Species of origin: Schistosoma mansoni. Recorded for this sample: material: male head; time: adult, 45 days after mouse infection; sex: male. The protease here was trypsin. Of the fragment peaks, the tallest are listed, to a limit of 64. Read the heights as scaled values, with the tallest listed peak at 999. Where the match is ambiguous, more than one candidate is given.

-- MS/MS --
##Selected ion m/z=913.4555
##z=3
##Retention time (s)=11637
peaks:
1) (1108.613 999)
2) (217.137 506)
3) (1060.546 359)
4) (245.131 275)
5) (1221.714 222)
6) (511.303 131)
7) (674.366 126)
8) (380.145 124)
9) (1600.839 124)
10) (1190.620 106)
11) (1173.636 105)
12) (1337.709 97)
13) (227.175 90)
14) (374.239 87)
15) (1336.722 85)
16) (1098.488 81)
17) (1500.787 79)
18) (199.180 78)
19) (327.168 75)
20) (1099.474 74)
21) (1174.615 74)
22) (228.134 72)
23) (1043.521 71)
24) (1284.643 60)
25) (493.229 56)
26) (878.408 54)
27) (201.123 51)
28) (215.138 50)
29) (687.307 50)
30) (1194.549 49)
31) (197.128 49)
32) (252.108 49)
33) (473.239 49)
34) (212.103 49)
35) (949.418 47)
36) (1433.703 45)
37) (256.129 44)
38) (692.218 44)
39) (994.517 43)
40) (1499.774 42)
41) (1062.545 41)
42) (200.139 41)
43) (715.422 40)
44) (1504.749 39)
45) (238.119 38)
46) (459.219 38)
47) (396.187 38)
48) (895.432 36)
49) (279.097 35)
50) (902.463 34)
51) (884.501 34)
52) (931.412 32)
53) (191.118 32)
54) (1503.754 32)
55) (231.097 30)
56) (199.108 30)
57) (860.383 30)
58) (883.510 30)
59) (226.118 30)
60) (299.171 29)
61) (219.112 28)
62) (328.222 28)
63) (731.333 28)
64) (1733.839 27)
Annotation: 217.137 is a2, 238.119 is internal PTG-18, 245.131 is b2, 256.129 is internal PTG, 299.171 is internal QIG, 327.168 is internal PTGA, 374.239 is y3, 493.229 is internal TEVY, 511.303 is y4, 674.366 is y5, 902.463 is y7, 1043.521 is y9-17, 1060.546 is y9, 1173.636 is y10, 1284.643 is y11-17, 1503.754 is y13, 1504.749 is y13+i, 1733.839 is y15
Best match: MILPTGASSFTEAMQIGTEVYHNLK - 90%
PTMs: none; Precursor error: -0.3 ppm; Observed mass: 2737.345 Da; Order not fixed by the main ion series: M1-I2, L3-F10, T11-E12, A13-Q15, G17-T18, E19-V20, N23-K25